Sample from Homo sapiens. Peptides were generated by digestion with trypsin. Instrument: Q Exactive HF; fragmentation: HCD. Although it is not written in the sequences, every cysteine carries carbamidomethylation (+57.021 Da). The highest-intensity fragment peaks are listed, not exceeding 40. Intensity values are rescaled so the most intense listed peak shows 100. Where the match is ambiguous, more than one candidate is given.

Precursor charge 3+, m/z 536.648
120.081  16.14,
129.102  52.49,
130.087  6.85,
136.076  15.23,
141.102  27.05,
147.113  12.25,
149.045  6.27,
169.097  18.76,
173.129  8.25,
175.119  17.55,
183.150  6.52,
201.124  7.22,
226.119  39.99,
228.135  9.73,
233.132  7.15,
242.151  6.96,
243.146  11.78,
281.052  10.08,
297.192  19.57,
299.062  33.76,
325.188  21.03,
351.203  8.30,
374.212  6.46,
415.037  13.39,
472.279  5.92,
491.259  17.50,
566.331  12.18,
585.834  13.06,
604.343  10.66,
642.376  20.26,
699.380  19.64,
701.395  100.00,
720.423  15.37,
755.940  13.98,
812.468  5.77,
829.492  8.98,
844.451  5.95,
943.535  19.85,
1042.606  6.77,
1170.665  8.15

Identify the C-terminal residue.
R, arginine.

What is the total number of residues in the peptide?
17 amino acid residues.

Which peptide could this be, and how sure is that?
PAGVLGAVNKPLSATGR (confidence 99%)

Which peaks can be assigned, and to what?
141.102 a2; 169.097 b2; 173.129 int LS-CO; 175.119 y1; 201.124 int LS; 226.119 b3; 228.135 int AGV; 242.151 int LGA; 243.146 int NK; 297.192 a4; 325.188 b4; 351.203 y7^2; 491.259 y5; 566.331 b7; 585.834 y12^2; 604.343 y6; 642.376 y13^2; 701.395 y7; 720.423 y15^2; 755.940 y16^2; 812.468 y8-NH3; 829.492 y8; 943.535 y9; 1042.606 y10; 1170.665 y12

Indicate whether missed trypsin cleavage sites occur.
None present.